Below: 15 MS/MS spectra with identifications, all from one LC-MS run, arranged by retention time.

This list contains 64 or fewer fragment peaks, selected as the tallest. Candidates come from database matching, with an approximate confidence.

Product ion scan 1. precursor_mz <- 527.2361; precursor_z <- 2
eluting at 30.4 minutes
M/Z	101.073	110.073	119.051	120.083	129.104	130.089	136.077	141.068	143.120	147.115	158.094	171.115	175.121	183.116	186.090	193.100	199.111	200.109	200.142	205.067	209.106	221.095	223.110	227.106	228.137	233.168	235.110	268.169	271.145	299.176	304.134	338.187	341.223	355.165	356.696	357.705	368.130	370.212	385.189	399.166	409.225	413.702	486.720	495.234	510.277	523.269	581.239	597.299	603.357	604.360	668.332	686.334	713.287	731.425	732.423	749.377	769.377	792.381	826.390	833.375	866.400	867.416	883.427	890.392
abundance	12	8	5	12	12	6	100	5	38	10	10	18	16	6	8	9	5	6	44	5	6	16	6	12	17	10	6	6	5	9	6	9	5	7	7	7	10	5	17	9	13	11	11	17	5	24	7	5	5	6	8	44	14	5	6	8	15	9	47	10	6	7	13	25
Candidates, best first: {"YGM[Oxidation]YNAYR": "99%"}
Chemical formula: C47H64N12O14S
Bonds covered: 7 of 7
Measured neutral mass: 1052.458 Da
Marked peaks: 175.121 y1; 338.187 y2; 409.225 y3; 523.269 y4; 686.334 y5; 833.375 y6; 890.392 y7; 221.095 b2; 368.130 b3; 158.094 y1-NH3; 769.377 y6-CH4SO; 826.390 y7-CH4SO; 304.134 b3-CH4SO; 581.239 b5-CH4SO; 193.100 a2; 495.234 precursor-CH4SO²⁺; 136.077 imm(Y)

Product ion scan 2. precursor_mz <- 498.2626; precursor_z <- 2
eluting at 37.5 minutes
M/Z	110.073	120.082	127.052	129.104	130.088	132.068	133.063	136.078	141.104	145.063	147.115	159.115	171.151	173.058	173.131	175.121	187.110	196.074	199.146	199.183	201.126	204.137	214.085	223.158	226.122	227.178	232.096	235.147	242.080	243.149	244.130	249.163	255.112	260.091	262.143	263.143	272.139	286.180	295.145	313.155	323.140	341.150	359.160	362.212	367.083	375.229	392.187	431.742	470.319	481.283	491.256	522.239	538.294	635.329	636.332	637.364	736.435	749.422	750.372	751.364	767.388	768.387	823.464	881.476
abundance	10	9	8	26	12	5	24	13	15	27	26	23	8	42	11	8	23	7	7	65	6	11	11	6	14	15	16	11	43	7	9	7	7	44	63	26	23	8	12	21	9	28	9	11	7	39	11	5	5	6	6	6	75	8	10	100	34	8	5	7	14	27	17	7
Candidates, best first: {"DGSVVYIDK": "99%"}
Chemical formula: C44H70N10O16
Bonds covered: 7 of 8
Source protein: dextransucrase (KIJ07_01180, A0ABS7V231)
Measured neutral mass: 994.511 Da
Marked peaks: 147.115 y1; 262.143 y2; 375.229 y3; 538.294 y4; 637.364 y5; 736.435 y6; 823.464 y7; 173.058 b2; 260.091 b3; 359.160 b4; 129.104 y1-H2O; 130.088 y1-NH3; 244.130 y2-H2O; 431.742 y8-H2O²⁺; 242.080 b3-H2O; 341.150 b4-H2O; 145.063 a2; 232.096 a3; 159.115 internal-SV-CO; 171.151 internal-VV-CO; 187.110 internal-SV; 199.146 internal-VV; 235.147 internal-VY-CO; 263.143 internal-VY; 286.180 internal-SVV; 362.212 internal-VVY; 392.187 internal-YID; 491.256 internal-VYID; 136.078 imm(Y)

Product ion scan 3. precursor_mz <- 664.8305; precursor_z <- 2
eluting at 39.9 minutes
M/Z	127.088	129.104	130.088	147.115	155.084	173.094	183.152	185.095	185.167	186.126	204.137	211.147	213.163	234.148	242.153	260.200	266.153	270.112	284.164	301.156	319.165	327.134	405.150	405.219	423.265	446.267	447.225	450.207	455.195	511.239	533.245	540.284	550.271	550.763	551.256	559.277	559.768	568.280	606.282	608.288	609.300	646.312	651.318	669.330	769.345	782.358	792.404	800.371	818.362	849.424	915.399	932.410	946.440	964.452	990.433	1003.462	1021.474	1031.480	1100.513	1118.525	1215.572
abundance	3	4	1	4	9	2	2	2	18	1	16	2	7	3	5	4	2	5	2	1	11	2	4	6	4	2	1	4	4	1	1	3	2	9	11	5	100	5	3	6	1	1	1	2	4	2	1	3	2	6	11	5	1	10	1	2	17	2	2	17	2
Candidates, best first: {"IPSVYYGAEDSK": "90%"}
Chemical formula: C60H89N13O21
Bonds covered: 8 of 11
Measured neutral mass: 1327.646 Da
Marked peaks: 147.115 y1; 234.148 y2; 606.282 y6; 769.345 y7; 932.410 y8; 1031.480 y9; 1215.572 y11; 608.288 y11²⁺; 211.147 b2; 129.104 y1-H2O; 130.088 y1-NH3; 1100.513 y10-H2O; 183.152 a2

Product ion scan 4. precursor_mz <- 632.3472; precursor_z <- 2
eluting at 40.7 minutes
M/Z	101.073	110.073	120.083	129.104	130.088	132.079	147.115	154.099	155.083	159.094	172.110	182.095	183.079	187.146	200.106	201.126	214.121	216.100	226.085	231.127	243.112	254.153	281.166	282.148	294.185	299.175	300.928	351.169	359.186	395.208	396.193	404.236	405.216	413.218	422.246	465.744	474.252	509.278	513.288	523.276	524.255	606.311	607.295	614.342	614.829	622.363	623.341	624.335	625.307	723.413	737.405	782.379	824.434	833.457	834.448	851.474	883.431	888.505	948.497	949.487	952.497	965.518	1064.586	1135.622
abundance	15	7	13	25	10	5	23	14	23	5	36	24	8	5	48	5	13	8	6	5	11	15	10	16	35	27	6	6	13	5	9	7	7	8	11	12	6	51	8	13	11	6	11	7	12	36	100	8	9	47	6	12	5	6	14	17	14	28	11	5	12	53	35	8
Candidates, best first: {"QAVNQTLSQFK": "99%"}
Chemical formula: C55H90N16O18
Bonds covered: 10 of 10
Measured neutral mass: 1262.680 Da
Marked peaks: 147.115 y1; 294.185 y2; 422.246 y3; 509.278 y4; 622.363 y5; 723.413 y6; 851.474 y7; 965.518 y8; 1064.586 y9; 1135.622 y10; 200.106 b2; 299.175 b3; 413.218 b4; 129.104 y1-H2O; 130.088 y1-NH3; 404.236 y3-H2O; 405.216 y3-NH3; 833.457 y7-H2O; 834.448 y7-NH3; 948.497 y8-NH3; 474.252 y8-H2O²⁺; 182.095 b2-H2O; 183.079 b2-NH3; 281.166 b3-H2O; 282.148 b3-NH3; 395.208 b4-H2O; 396.193 b4-NH3; 524.255 b5-NH3; 625.307 b6-NH3; 737.405 b7-H2O; 824.434 b8-H2O; 952.497 b9-H2O; 101.073 a1; 172.110 a2; 623.341 precursor-H2O²⁺; 201.126 internal-LS; 214.121 internal-VN; 216.100 internal-SQ; 243.112 internal-NQ; 120.083 imm(F)

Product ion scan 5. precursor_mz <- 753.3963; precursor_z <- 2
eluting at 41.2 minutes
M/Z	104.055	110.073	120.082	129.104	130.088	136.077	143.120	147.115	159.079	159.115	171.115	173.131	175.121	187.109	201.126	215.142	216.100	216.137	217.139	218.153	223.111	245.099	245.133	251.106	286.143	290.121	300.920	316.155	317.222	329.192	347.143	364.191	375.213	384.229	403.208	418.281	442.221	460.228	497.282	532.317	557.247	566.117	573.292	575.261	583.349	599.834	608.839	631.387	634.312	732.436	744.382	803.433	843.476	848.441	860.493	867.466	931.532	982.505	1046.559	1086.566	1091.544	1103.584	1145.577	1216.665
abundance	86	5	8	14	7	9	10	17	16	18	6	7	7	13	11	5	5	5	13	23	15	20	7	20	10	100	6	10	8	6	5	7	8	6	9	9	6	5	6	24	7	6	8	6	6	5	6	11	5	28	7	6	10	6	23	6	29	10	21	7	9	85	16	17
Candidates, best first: {"TGMLGDAQTVNTVAK": "99%"}
Chemical formula: C62H108N18O23S
Bonds covered: 12 of 14
Measured neutral mass: 1504.778 Da
Marked peaks: 147.115 y1; 218.153 y2; 317.222 y3; 532.317 y5; 631.387 y6; 732.436 y7; 860.493 y8; 931.532 y9; 1046.559 y10; 1103.584 y11; 1216.665 y12; 608.839 y12²⁺; 159.079 b2; 290.121 b3; 403.208 b4; 460.228 b5; 575.261 b6; 129.104 y1-H2O; 130.088 y1-NH3; 201.126 y2-NH3; 843.476 y8-NH3; 1086.566 y11-NH3; 599.834 y12-H2O²⁺; 442.221 b5-H2O; 557.247 b6-H2O; 375.213 a4; 143.120 internal-LG-CO; 171.115 internal-LG; 216.100 internal-NT; 217.139 internal-ML-CO; 245.133 internal-ML; 286.143 internal-LGD; 104.055 imm(M)

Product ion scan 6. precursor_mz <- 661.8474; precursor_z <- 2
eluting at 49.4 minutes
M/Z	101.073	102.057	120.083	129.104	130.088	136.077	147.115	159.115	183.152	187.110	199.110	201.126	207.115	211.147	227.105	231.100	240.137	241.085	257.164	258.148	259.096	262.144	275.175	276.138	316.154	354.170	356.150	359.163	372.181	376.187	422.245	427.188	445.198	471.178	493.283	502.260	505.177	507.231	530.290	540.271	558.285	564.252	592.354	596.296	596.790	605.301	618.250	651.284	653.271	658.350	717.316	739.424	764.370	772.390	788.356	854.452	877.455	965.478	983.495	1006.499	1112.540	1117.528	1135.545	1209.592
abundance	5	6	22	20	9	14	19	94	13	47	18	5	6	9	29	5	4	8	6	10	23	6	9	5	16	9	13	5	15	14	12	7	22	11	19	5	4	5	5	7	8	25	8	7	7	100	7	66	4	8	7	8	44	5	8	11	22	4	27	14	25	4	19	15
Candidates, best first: {"IPEEDFVAFQK": "90%"}
Chemical formula: C62H91N13O19
Bonds covered: 10 of 10
Measured neutral mass: 1321.680 Da
Marked peaks: 147.115 y1; 275.175 y2; 422.245 y3; 493.283 y4; 592.354 y5; 739.424 y6; 854.452 y7; 983.495 y8; 1112.540 y9; 1209.592 y10; 605.301 y10²⁺; 211.147 b2; 129.104 y1-H2O; 130.088 y1-NH3; 257.164 y2-H2O; 258.148 y2-NH3; 965.478 y8-H2O; 596.296 y10-H2O²⁺; 596.790 y10-NH3²⁺; 183.152 a2; 356.150 internal-PEE; 471.178 internal-PEED; 618.250 internal-PEEDF; 717.316 internal-PEEDFV; 101.073 imm(Q); 102.057 imm(E); 120.083 imm(F)
Apparently also in the isolation window: SVEELISGMNDK (2+, m/z 661.33): 187.110 b2; 262.144 y2; 316.154 b3; 376.187 y3; 445.198 b4; 507.231 y4; 558.285 b5; 564.252 y5; 651.284 y6; 764.370 y7; 877.455 y8; 1006.499 y9; 1135.545 y10

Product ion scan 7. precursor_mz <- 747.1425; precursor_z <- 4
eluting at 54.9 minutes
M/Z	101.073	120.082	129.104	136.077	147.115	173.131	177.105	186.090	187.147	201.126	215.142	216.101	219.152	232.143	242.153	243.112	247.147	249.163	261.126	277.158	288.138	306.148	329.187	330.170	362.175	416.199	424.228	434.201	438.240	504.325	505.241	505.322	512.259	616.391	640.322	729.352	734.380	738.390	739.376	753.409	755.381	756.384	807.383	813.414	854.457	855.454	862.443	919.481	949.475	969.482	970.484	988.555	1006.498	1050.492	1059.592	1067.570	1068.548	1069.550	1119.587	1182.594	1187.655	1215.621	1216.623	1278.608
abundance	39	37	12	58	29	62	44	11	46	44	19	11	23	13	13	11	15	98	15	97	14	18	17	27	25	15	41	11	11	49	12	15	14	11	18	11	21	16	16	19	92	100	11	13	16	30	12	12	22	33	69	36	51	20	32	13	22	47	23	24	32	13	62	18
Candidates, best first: {"TVQSLLNYQGAGHNAAIQIGSQDDPFIK": "90%"}
Chemical formula: C131H205N37O43
Bonds covered: 10 of 27
Source protein: Aldehyde-alcohol dehydrogenase (adhE, A0AB35G039)
Measured neutral mass: 2984.541 Da
Marked peaks: 147.115 y1; 504.325 y4; 734.380 y6; 862.443 y7; 949.475 y8; 1006.498 y9; 1119.587 y10; 201.126 b2; 329.187 b3; 813.414 b16²⁺; 129.104 y1-H2O; 1215.621 b12-NH3; 173.131 a2; 186.090 internal-GAG; 101.073 imm(Q); 120.082 imm(F); 136.077 imm(Y)
Apparently also in the isolation window: LYFVDVPGYGYAK (2+, m/z 746.39): 277.158 b2; 424.228 b3; 438.240 y4; 755.381 y7; 854.457 y8; 969.482 y9; 1068.548 y10

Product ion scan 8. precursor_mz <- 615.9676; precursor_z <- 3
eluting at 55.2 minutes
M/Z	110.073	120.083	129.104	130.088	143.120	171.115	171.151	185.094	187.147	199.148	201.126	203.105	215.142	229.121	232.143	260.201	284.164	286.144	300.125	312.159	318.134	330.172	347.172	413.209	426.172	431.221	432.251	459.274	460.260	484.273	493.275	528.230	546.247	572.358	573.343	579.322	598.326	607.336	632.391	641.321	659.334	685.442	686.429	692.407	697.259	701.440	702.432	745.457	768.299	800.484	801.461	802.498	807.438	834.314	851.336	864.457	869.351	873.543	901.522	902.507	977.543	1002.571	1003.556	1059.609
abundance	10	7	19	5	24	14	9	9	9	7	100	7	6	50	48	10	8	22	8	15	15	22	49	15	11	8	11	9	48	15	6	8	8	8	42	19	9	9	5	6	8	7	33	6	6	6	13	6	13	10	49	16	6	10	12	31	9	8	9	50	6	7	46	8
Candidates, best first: {"QHGDDSGATLGDIFGDKL": "90%"}
Chemical formula: C78H120N22O30
Bonds covered: 9 of 17
Source protein: 30S ribosomal protein S1 (rpsA, A0AB35G0T7)
Measured neutral mass: 1844.881 Da
Marked peaks: 260.201 y2; 432.251 y4; 579.322 y5; 692.407 y6; 807.438 y7; 864.457 y8; 977.543 y9; 697.259 b7; 768.299 b8; 869.351 b9; 851.336 b9-H2O; 426.172 b9-H2O²⁺; 110.073 imm(H); 120.083 imm(F)
Apparently also in the isolation window: DLTTDLLINGR (2+, m/z 615.84): 229.121 b2; 232.143 y2; 330.172 b3; 431.221 b4; 459.274 y4; 546.247 b5; 572.358 y5; 659.334 b6; 685.442 y6; 901.522 y8; 1002.571 y9

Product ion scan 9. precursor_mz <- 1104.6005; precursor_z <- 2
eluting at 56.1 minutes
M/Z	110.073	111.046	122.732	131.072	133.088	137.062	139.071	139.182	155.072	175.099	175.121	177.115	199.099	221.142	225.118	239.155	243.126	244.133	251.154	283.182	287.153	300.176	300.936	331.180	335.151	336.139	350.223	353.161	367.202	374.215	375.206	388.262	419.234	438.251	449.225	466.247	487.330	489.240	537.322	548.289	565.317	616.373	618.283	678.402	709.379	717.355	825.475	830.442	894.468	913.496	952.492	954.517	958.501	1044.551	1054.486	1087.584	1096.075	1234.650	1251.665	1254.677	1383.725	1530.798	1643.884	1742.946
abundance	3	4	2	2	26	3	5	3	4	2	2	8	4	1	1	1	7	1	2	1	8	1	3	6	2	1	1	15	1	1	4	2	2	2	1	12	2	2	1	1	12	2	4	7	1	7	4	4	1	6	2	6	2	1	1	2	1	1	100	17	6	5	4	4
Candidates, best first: {"TNHIVLFEPLMPANTGNIAR": "90%"}
Chemical formula: C98H158N28O28S
Bonds covered: 8 of 19
Measured neutral mass: 2207.186 Da
Marked peaks: 175.121 y1; 913.496 y9; 1254.677 y12; 1383.725 y13; 1530.798 y14; 1643.884 y15; 1742.946 y16; 353.161 b3; 466.247 b4; 565.317 b5; 678.402 b6; 825.475 b7; 954.517 b8; 335.151 b3-H2O; 449.225 b4-NH3; 548.289 b5-NH3; 438.251 a4; 537.322 a5; 1096.075 precursor-NH3²⁺; 350.223 internal-HIV; 110.073 imm(H)

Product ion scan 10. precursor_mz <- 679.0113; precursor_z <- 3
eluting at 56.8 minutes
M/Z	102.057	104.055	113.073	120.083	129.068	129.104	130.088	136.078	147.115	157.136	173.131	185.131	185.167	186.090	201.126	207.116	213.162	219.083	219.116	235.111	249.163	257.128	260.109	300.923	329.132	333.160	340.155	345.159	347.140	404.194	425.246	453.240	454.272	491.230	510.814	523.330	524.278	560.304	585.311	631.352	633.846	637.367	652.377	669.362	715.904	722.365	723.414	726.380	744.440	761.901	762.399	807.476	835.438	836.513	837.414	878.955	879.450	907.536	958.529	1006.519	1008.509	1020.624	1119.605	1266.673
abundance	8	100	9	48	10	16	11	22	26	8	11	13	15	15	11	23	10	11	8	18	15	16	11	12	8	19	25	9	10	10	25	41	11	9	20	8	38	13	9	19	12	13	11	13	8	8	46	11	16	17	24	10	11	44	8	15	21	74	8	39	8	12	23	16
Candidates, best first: {"QQWFTADEADVLANEGLK": "90%"}
Chemical formula: C90H135N23O31
Bonds covered: 6 of 17
Measured neutral mass: 2034.012 Da
Marked peaks: 147.115 y1; 560.304 y5; 631.352 y6; 744.440 y7; 958.529 y9; 257.128 b2; 129.104 y1-H2O; 130.088 y1-NH3; 102.057 imm(E); 120.083 imm(F)

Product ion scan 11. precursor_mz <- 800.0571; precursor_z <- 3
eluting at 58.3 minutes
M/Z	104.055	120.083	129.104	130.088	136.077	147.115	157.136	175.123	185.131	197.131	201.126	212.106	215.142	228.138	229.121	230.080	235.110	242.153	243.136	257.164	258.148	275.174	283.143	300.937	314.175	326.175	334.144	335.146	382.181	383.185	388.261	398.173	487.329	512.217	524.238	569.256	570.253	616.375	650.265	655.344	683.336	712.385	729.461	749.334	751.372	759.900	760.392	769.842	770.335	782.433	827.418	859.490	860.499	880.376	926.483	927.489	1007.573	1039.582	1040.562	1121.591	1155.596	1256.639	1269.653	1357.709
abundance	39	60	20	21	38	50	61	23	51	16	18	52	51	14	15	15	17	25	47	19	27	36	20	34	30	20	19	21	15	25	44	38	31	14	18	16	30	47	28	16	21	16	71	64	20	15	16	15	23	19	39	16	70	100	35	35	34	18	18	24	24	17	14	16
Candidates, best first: {"YEHGYVMPNADNFMLEVIQK": "99%"}
Chemical formula: C108H160N26O32S2
Bonds covered: 11 of 19
Measured neutral mass: 2397.149 Da
Marked peaks: 147.115 y1; 275.174 y2; 388.261 y3; 487.329 y4; 616.375 y5; 729.461 y6; 860.499 y7; 1007.573 y8; 759.900 y13²⁺; 650.265 b5; 749.334 b6; 880.376 b7; 769.842 b13²⁺; 129.104 y1-H2O; 130.088 y1-NH3; 257.164 y2-H2O; 258.148 y2-NH3; 751.372 y13-NH3²⁺; 201.126 internal-EV-CO; 212.106 internal-PN; 215.142 internal-LE-CO; 229.121 internal-EV; 230.080 internal-DN; 242.153 internal-IQ; 243.136 internal-LE; 283.143 internal-PNA; 398.173 internal-PNAD; 512.217 internal-PNADN; 104.055 imm(M); 120.083 imm(F); 136.077 imm(Y)

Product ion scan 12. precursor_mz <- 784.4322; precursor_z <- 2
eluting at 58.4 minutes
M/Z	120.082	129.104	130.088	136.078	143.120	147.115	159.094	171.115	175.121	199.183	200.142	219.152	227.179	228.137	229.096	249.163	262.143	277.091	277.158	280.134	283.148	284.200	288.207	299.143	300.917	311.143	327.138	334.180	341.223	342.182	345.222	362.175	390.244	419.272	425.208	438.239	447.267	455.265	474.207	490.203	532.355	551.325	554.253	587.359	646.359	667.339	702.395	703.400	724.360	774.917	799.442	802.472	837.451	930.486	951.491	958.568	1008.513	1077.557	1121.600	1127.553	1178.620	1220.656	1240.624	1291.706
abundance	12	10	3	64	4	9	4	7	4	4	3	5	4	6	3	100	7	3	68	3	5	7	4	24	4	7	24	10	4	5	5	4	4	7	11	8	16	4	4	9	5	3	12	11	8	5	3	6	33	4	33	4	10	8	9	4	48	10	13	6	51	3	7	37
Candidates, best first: {"YIIGLGNIGLEYDK": "99%"}
Chemical formula: C73H114N16O22
Bonds covered: 12 of 13
Measured neutral mass: 1566.850 Da
Marked peaks: 147.115 y1; 262.143 y2; 425.208 y3; 554.253 y4; 667.339 y5; 724.360 y6; 837.451 y7; 951.491 y8; 1008.513 y9; 1121.600 y10; 1178.620 y11; 1291.706 y12; 646.359 y12²⁺; 277.158 b2; 390.244 b3; 447.267 b4; 129.104 y1-H2O; 130.088 y1-NH3; 249.163 a2; 419.272 a4; 143.120 internal-IG-CO; 171.115 internal-IG; 199.183 internal-II-CO; 200.142 internal-NI-CO; 227.179 internal-II; 228.137 internal-NI; 284.200 internal-IIG; 341.223 internal-IGLG; 342.182 internal-GLGN; 136.078 imm(Y)

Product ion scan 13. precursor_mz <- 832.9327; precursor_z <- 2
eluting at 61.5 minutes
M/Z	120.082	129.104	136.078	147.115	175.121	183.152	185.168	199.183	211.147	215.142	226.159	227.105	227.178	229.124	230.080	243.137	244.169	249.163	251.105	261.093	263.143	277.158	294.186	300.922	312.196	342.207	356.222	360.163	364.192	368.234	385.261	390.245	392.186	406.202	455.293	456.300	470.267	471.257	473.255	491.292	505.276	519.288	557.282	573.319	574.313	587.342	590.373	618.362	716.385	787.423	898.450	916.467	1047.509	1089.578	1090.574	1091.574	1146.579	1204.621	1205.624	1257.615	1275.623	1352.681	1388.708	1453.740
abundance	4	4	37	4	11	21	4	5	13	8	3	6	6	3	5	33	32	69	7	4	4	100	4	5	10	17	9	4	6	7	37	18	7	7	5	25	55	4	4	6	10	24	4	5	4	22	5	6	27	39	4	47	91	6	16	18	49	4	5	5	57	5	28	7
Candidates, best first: {"YLIEVMEAEMAPIR": "99%"}
Chemical formula: C74H121N17O22S2
Bonds covered: 11 of 13
Source protein: Tryptophan--tRNA ligase (trpS, A0A9Q3SX07)
Measured neutral mass: 1663.851 Da
Marked peaks: 175.121 y1; 385.261 y3; 456.300 y4; 587.342 y5; 716.385 y6; 787.423 y7; 916.467 y8; 1047.509 y9; 1146.579 y10; 1275.623 y11; 1388.708 y12; 277.158 b2; 390.245 b3; 519.288 b4; 618.362 b5; 368.234 y3-NH3; 898.450 y8-H2O; 1257.615 y11-H2O; 249.163 a2; 491.292 a4; 183.152 internal-PI-CO; 199.183 internal-LI-CO; 211.147 internal-PI; 215.142 internal-IE-CO; 227.178 internal-LI; 243.137 internal-IE; 261.093 internal-ME; 342.207 internal-IEV; 356.222 internal-LIE; 360.163 internal-EVM; 455.293 internal-LIEV; 136.078 imm(Y)

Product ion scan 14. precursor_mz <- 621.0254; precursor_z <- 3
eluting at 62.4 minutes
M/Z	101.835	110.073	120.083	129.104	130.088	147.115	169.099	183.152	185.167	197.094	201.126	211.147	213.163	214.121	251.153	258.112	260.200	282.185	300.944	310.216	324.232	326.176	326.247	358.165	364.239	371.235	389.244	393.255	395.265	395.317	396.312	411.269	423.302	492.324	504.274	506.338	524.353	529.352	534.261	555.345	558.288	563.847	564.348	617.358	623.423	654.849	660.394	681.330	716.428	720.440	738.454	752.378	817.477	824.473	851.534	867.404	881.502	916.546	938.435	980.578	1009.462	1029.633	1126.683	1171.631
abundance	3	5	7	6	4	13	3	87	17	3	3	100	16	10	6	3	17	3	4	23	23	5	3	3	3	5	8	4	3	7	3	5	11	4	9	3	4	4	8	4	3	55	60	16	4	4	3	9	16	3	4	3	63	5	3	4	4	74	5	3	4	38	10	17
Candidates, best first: {"VNLILHPADDLMQILR": "90%"}
Chemical formula: C83H141N23O23S
Bonds covered: 6 of 15
Measured neutral mass: 1860.054 Da
Marked peaks: 529.352 y4; 660.394 y5; 1171.631 y10; 654.849 y11²⁺; 824.473 y14²⁺; 881.502 y15²⁺; 214.121 b2; 197.094 b2-NH3; 110.073 imm(H)
Apparently also in the isolation window: LPIVTVLDELK (2+, m/z 620.39): 147.115 y1; 211.147 b2; 260.200 y2; 324.232 b3; 389.244 y3; 423.302 b4; 504.274 y4; 524.353 b5; 617.358 y5; 623.423 b6; 716.428 y6; 817.477 y7; 851.534 b8; 916.546 y8; 980.578 b9; 1029.633 y9; 1126.683 y10

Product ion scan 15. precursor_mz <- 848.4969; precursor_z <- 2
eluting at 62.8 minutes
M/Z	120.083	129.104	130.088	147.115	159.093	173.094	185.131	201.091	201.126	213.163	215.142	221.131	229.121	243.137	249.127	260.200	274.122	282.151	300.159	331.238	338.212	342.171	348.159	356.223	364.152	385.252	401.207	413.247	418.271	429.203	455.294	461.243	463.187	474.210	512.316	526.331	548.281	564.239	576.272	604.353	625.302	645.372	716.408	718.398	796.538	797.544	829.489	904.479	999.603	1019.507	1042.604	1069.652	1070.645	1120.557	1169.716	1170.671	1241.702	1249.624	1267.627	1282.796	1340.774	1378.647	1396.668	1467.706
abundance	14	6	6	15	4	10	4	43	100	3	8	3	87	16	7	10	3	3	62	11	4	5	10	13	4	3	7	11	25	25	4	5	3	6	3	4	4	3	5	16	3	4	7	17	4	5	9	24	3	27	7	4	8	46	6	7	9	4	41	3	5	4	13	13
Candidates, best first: {"EIIVAQNVIAAIENAK": "98%"}
Chemical formula: C75H130N20O24
Bonds covered: 10 of 15
Measured neutral mass: 1694.979 Da
Marked peaks: 147.115 y1; 461.243 y4; 645.372 y6; 716.408 y7; 829.489 y8; 1042.604 y10; 1170.671 y11; 1241.702 y12; 1340.774 y13; 243.137 b2; 356.223 b3; 455.294 b4; 526.331 b5; 129.104 y1-H2O; 130.088 y1-NH3; 201.126 y2-NH3; 338.212 b3-H2O; 215.142 a2
Apparently also in the isolation window: DIAEFTDWNWSALK (2+, m/z 848.42): 229.121 b2; 260.200 y2; 300.159 b3; 331.238 y3; 418.271 y4; 429.203 b4; 576.272 b5; 604.353 y5; 718.398 y6; 904.479 y7; 1019.507 y8; 1120.557 y9; 1267.627 y10; 1396.668 y11; 1467.706 y12

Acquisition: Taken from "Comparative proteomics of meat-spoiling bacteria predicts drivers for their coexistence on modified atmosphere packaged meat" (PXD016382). Experimental condition: material: bacterial cells; medium: meat simulation medium; time: exponential growth phase. Digestion protease: trypsin. The peptide ions were fragmented by HCD; the mass spectrometer was Q Exactive HF-X.